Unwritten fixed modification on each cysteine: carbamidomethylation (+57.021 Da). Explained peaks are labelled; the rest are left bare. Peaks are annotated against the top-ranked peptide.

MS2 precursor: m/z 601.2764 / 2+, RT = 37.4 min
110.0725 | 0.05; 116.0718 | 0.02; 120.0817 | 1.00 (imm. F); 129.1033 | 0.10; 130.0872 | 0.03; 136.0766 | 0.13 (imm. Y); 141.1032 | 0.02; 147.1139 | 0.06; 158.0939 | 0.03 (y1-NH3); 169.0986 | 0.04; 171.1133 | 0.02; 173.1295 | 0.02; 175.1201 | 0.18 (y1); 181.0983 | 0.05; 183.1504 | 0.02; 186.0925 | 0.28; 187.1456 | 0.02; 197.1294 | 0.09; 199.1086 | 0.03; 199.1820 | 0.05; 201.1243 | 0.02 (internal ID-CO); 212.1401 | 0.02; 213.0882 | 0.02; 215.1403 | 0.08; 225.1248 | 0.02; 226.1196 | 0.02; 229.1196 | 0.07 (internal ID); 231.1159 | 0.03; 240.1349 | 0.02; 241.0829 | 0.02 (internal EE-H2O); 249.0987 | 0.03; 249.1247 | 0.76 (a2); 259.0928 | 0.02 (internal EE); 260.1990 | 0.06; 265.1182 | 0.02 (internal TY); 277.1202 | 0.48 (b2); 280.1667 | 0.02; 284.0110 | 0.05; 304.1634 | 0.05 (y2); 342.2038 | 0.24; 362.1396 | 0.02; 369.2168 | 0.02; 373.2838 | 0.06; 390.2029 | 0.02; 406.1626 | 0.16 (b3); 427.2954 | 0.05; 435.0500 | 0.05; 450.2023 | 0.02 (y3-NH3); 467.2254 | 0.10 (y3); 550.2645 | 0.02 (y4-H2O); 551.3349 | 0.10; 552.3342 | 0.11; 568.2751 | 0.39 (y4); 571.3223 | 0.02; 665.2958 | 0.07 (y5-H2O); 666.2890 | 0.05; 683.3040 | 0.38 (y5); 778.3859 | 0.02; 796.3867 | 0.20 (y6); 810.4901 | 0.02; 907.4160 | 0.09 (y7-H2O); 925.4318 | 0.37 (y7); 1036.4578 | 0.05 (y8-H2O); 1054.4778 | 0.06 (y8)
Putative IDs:
#1 FEEIDTYER 0.99
Mods: none
Molecular formula: C53H76N12O20
Cleavages seen: 8 of 8
Species: Homo sapiens
Residues whose order the peaks leave open: none

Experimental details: The material is from Homo sapiens. These are HCD spectra.